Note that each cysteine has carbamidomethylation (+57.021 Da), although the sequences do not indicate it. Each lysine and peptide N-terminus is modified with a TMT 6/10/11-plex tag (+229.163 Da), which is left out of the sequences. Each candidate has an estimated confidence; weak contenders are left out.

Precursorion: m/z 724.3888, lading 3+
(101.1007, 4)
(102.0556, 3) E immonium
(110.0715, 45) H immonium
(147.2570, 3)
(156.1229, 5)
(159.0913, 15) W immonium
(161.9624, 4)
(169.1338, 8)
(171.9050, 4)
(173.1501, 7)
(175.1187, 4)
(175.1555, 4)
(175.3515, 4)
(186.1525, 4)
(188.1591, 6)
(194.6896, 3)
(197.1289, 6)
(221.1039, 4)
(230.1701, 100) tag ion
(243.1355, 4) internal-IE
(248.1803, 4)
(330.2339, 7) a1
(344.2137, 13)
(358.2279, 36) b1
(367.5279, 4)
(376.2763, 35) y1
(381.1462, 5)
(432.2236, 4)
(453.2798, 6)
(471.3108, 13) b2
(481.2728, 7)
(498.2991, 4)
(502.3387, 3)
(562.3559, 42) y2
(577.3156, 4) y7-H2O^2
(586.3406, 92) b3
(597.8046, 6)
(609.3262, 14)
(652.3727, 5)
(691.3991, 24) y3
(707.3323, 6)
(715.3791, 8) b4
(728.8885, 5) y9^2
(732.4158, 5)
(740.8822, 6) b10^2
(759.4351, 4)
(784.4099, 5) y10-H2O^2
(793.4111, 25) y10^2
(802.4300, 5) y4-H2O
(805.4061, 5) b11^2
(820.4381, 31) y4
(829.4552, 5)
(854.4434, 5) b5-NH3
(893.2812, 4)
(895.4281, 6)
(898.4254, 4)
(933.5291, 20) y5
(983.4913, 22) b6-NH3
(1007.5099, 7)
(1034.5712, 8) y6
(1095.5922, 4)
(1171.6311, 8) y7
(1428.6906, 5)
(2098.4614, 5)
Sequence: QLDEREHTIEEWK
Reliability: high, 99%
Close rivals: n/a
Formula: C90[13C]8H153N23[15N]2O30 | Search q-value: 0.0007 | Residues the ladder does not order: R5-E6

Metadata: Organism: Homo sapiens. Sample conditions: material: lysate mix of HEK293, K-562, HepG2 cells and placenta; method: kinobeads pull-down, TMT labelled. Peptides were generated by digestion with trypsin.